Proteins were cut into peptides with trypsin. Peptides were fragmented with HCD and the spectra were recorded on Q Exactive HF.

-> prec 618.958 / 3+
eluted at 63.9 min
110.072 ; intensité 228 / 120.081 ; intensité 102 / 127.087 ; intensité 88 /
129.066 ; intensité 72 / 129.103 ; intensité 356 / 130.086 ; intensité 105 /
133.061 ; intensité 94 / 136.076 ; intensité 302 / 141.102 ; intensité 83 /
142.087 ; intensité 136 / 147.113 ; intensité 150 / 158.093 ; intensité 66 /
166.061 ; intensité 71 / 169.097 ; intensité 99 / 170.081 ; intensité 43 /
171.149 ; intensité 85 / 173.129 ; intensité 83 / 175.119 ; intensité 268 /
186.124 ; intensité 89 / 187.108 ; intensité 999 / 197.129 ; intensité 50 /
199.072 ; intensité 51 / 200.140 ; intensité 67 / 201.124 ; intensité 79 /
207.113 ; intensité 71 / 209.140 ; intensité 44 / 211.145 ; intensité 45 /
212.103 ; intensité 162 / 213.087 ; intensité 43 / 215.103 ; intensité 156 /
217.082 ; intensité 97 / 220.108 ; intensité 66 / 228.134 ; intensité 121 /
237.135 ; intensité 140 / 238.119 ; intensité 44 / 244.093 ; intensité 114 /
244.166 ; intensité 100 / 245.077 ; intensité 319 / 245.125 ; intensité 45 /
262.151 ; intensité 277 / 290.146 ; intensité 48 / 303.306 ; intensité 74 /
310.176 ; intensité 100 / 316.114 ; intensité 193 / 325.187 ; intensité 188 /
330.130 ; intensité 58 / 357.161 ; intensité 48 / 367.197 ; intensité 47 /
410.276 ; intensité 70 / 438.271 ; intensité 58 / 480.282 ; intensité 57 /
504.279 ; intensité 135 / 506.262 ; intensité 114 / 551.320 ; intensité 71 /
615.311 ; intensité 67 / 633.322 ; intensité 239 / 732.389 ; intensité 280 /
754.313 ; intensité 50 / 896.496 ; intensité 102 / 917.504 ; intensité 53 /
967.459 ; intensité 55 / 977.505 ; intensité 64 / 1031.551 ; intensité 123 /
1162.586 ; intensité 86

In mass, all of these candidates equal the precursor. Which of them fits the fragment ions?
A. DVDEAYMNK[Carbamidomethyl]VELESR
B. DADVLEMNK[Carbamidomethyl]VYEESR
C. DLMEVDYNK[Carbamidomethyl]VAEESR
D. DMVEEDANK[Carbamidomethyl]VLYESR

A: DVDEAYMNK[Carbamidomethyl]VELESR.

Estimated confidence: 0.90
Labelled peaks:
mz,ion
136.08,imm. Y
158.09,y1-NH3+
175.12,y1+
187.11,a2+
215.10,b2+
245.13,y2-NH3+
262.15,y2+
316.11,int DEA
330.13,b3+
504.28,y4+
615.31,y5-H2O+
633.32,y5+
732.39,y6+
917.50,y7+
1031.55,y8+
1162.59,y9+